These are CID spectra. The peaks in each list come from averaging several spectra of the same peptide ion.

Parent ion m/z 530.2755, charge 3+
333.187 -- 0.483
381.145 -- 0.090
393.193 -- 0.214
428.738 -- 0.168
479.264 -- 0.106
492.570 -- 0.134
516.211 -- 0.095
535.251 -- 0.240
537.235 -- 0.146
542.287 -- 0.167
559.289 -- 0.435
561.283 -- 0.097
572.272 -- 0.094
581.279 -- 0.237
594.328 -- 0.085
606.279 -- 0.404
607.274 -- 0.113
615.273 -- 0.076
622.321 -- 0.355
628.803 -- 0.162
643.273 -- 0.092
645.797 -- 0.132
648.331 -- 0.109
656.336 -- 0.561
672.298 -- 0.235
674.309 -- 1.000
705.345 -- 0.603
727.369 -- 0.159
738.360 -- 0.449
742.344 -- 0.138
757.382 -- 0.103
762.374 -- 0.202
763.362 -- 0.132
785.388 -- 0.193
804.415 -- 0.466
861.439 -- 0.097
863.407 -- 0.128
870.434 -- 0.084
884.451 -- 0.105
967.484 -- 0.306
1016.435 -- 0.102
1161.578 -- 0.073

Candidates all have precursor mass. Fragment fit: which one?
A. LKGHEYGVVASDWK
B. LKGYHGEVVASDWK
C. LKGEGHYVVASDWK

Option C, LKGEGHYVVASDWK.

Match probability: 99%
Marked peaks: y2 333.187 | internal-GEGH 381.145 | b7 2+ 393.193 | y13 3+ 492.570 | y4 535.251 | y10-H2O 2+ 572.272 | y10 2+ 581.279 | a6 594.328 | y5 606.279 | y5 M+1 607.274 | b6 622.321 | b12 2+ 628.803 | y11 2+ 645.797 | y12 2+ 674.309 | y6 705.345 | y13 2+ 738.360 | a7 757.382 | b7 785.388 | y7 804.415 | b8 884.451 | y8 967.484